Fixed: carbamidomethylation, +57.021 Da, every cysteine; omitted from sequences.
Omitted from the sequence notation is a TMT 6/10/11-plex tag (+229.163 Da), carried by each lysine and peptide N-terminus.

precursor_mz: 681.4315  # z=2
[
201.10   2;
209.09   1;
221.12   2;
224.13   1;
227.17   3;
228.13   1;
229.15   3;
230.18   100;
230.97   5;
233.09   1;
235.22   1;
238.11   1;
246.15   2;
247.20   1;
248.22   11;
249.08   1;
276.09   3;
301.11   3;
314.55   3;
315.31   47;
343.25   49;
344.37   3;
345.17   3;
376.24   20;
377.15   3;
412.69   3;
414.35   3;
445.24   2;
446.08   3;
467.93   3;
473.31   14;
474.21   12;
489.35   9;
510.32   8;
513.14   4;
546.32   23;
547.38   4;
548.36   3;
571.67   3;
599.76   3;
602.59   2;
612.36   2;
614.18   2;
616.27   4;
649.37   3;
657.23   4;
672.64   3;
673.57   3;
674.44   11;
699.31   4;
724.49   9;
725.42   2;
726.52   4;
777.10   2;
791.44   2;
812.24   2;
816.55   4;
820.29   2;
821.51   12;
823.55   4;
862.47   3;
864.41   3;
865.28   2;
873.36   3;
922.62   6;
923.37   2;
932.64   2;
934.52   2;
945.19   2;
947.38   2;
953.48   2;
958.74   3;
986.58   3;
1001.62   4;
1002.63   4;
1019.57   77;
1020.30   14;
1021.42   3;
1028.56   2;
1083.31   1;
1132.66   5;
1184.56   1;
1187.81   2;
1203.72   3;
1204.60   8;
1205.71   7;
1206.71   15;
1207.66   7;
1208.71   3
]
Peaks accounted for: 376.24 is y1, 489.35 is y2, 546.32 is y3, 674.44 is y4, 821.51 is y5, 922.62 is y6, 1019.57 is y7, 510.32 is y7^2, 343.25 is b1, 816.55 is b5, 986.58 is b7, 1001.62 is y7-H2O, 1002.63 is y7-NH3, 315.31 is a1, 377.15 is y1 isotope, 547.38 is y3 isotope
What it could be:
1. IPTFQGLK (0.99)
Molecular formula: C59[13C]8H110N12[15N]2O15
Precursor mass error: +0.0 ppm
Backbone bonds with an ion: 7 of 7
Protein match: N-acetylneuraminate lyase (Npl, Q9DCJ9)
Location: 166-173
Organism: Mus musculus
Observed mass: 1360.848 Da
Stretches of unproven order: none

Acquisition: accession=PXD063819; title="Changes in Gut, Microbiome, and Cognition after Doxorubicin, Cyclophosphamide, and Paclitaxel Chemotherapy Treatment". The material is from Mus musculus. Digestion: trypsin. The mass spectrometer used for acquisition was Orbitrap Eclipse. Fragment masses are of low resolution, good to about 0.5 m/z.